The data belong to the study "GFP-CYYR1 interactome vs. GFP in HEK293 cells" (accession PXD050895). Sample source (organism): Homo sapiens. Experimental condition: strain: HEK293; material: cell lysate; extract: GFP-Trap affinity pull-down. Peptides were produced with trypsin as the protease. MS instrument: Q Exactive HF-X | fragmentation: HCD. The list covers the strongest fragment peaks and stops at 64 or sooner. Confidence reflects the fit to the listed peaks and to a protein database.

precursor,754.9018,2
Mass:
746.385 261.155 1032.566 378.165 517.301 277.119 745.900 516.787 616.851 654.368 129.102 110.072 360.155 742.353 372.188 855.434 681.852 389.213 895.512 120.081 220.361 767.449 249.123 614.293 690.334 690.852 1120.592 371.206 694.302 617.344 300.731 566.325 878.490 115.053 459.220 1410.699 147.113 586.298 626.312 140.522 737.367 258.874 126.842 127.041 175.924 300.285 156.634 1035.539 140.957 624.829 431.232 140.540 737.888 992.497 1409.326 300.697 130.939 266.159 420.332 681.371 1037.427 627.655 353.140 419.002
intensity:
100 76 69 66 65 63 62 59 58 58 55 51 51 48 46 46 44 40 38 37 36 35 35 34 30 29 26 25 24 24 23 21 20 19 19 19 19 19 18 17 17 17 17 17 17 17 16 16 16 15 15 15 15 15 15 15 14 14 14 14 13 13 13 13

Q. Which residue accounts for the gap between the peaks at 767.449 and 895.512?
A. The step is 128.063; glutamine (Q) has residue mass 128.059 and matches it.

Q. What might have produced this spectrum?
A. FETVHQIHKQNK (confidence 0.99)

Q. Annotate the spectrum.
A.
ion	m/z
Imm-H	110.072
Imm-F	120.081
y(1)-H2O	129.102
y(1)	147.113
a(2)	249.123
y(2)	261.155
b(2)	277.119
b(3)-H2O	360.155
y(3)-H2O	371.206
y(3)-NH3	372.188
b(3)	378.165
y(3)	389.213
b(4)-H2O	459.220
y(8)^2	516.787
y(4)	517.301
y(9)^2	566.325
a(5)	586.298
b(5)	614.293
y(10)^2	616.851
b(10)^2	624.829
y(5)	654.368
y(11)^2	681.371
b(11)^2	681.852
b(6)	742.353
parent-H2O^2	745.900
parent-NH3^2	746.385
y(6)	767.449
b(7)	855.434
y(7)-NH3	878.490
y(7)	895.512
b(8)	992.497
y(8)	1032.566
b(9)	1120.592